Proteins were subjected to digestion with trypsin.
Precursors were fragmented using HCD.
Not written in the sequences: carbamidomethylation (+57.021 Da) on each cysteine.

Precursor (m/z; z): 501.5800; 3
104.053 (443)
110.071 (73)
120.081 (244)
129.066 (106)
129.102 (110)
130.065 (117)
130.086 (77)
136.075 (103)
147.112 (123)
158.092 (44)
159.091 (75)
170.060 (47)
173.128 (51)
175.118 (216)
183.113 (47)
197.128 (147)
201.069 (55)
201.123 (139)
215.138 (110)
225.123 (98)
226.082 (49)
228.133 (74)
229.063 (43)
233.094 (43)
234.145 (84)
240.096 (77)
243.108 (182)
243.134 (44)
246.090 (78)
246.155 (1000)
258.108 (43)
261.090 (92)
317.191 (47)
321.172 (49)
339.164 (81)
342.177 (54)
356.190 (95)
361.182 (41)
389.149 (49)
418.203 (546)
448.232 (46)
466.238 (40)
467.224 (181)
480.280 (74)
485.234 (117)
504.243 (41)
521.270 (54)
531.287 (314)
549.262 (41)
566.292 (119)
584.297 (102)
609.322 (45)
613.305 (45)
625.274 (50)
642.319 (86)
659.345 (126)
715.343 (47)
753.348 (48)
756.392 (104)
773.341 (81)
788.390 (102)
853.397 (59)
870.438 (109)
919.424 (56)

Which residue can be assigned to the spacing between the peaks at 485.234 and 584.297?
The peaks are 99.063 apart, matching valine (V) with residue mass 99.068.

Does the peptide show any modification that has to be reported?
Negative.

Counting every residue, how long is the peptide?
13 residues in total.

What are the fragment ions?
175.118 [y1 +R], 246.155 [y2 +A], 361.182 [y3 +D], 418.203 [y4 +G], 531.287 [y5 +L], 659.345 [y6 +Q], 788.390 [y7 +E], 919.424 [y8 +M], 243.134 [b2 +EL], 485.234 [b4 +NQ], 584.297 [b5 +V], 715.343 [b6 +M], 158.092 [y1-NH3], 642.319 [y6-NH3], 321.172 [y6-H2O++], 225.123 [b2-H2O], 339.164 [b3-H2O], 467.224 [b4-H2O], 566.292 [b5-H2O], 215.138 [a2], 228.133 [internal LN], 233.094 [internal ME-CO], 240.096 [internal EQ-H2O], 243.108 [internal NQ], 258.108 [internal EQ], 261.090 [internal ME], 342.177 [internal NQV], 356.190 [internal LNQ], 389.149 [internal MEQ], 104.053 [imm(M)]

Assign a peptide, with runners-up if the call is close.
ELNQVMEQLGDAR
P(correct): 0.99

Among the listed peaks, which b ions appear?
b2, b4, b5 and b6.

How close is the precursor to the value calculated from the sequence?
Error -0.9 ppm vs. calculated m/z 501.5804.

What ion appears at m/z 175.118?
m/z 175.118, ion y1, the last residue (R), charge 1+.